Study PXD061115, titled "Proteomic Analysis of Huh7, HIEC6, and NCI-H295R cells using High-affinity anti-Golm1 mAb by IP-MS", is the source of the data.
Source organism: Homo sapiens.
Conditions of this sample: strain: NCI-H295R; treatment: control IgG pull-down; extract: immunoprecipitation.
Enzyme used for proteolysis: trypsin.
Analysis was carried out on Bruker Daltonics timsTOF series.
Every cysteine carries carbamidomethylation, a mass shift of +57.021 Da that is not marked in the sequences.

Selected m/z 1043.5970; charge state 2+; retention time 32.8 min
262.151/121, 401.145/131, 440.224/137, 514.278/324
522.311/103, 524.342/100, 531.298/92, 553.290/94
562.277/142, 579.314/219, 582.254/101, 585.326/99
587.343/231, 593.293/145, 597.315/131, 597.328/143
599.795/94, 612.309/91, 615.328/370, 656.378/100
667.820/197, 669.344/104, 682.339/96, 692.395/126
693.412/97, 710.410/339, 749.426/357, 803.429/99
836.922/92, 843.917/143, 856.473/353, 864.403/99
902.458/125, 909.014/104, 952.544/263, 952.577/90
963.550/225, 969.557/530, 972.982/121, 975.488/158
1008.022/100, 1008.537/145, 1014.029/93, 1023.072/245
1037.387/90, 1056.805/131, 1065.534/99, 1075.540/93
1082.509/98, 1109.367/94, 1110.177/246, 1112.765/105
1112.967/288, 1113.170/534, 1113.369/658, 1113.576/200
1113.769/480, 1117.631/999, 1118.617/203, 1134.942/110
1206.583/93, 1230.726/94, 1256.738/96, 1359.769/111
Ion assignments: 262.151: y(2); 522.311: y(4); 579.314: y(5); 749.426: y(7); 1117.631: y(11); 1230.726: y(12); 514.278: b(5); 615.328: b(6); 856.473: b(8); 969.557: b(9); 597.328: b(6)-H2O; 710.410: b(7)-H2O; 952.544: b(9)-NH3
Sequences that fit:
#1 SLALETIQIPASLGLGFISR | 85%
Calculated monoisotopic mass: 2085.1834 Da; Matched intensity: 35%; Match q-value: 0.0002; Source protein: Unconventional myosin-Va (MYO5A, Q9Y4I1); Protein positions: 1835-1854; Taxon: Homo sapiens; Precursor neutral mass: 2085.179 Da; Order not fixed by the main ion series: S1-E5, I7-Q8, P10-L13, G14-L15, F17-I18, S19-R20